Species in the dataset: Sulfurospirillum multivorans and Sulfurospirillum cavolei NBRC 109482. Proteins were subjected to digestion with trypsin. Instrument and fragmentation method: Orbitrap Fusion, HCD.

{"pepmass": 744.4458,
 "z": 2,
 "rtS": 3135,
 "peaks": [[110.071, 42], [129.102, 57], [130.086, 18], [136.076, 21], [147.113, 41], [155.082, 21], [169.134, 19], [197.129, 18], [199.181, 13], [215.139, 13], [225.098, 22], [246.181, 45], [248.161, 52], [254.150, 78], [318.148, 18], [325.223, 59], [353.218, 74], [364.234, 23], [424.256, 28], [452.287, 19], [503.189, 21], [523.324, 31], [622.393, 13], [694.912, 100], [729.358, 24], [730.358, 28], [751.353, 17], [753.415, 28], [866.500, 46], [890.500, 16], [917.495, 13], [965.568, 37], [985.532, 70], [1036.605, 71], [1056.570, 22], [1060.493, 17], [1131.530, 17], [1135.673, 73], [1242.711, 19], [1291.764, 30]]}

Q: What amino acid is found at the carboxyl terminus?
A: Lysine, K.

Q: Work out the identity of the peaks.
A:
- 694.912: y13^2+
- 254.150: b3
- 353.218: b4
- 1135.673: y10
- 1036.605: y9
- 325.223: a4
- 129.102: y1-18
- 866.500: y7
- 246.181: y2
- 147.113: y1
- 965.568: y8
- 523.324: b6
- 1291.764: y12
- 424.256: int PGVVA
- 753.415: y6
- 136.076: imm. Y
- 155.082: int PG
- 169.134: a2
- 452.287: b5
- 1242.711: b12
- 197.129: b2
- 130.086: y1-17
- 215.139: int LT
- 622.393: b7

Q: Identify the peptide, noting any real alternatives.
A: VPGVVAVLTYKDVK
Assignment confidence: 99%
Probable second peptide in the scan: IIHSYDPC[Carbamidomethyl]LAC[Carbamidomethyl]AVHVMDTK (3+), giving y2 248.161, b3 364.234, b6 729.358, y6 730.358, y9 1060.493, y10 1131.530